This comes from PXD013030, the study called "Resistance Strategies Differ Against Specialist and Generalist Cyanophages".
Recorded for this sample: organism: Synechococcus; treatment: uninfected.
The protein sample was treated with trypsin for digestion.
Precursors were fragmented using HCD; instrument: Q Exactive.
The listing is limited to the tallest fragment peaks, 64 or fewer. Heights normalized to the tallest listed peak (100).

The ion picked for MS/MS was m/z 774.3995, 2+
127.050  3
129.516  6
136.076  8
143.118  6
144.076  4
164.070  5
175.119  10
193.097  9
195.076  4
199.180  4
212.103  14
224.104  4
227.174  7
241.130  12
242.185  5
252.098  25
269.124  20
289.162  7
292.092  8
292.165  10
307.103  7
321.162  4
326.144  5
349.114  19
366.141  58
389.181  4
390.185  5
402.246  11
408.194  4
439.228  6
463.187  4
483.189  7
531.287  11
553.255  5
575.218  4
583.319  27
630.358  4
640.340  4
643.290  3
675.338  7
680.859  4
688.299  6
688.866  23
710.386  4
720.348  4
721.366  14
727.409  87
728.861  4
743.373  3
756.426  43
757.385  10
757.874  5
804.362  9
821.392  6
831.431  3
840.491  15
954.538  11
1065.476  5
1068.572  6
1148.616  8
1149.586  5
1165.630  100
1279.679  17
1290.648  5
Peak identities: -
Best hit: unassigned
Precursor neutral mass: 1546.784 Da